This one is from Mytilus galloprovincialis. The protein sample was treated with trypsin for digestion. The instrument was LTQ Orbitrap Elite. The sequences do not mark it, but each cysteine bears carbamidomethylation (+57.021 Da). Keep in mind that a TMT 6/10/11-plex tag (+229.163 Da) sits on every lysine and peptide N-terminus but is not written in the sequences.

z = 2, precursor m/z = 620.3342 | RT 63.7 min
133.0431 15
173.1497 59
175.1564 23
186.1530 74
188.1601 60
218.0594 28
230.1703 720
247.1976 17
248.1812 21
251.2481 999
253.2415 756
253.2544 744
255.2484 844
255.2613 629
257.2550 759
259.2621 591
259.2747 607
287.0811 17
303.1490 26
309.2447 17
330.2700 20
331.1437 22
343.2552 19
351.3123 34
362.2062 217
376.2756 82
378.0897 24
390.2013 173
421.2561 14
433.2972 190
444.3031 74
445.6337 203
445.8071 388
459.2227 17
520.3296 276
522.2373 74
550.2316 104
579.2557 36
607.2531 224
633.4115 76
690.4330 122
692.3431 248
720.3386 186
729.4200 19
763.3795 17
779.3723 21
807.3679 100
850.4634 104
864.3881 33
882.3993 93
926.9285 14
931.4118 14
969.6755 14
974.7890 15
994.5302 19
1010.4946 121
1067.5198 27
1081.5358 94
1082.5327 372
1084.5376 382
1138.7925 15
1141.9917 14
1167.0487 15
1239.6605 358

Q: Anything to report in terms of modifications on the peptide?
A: The answer is no.

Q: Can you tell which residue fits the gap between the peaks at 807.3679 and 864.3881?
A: The difference is 57.0202, which corresponds to glycine (G), residue mass 57.0215.

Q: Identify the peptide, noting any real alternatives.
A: CCGISGK (99%)

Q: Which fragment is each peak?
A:
ion	m/z
y1	376.2756
y2	433.2972
y3	520.3296
y4	633.4115
y5	690.4330
y6	850.4634
b1	390.2013
b2	550.2316
b3	607.2531
b4	720.3386
b5	807.3679
b6	864.3881
a1	362.2062
a2	522.2373
a3	579.2557
a4	692.3431
a5	779.3723
prec	1239.6605
Imm-C(cam)	133.0431
cleaved tag	230.1703

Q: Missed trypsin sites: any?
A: None present.

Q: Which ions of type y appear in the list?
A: y1, y2, y3, y4, y5 and y6.

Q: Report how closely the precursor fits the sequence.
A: The error is +1.7 ppm, given a calculated m/z of 620.3331.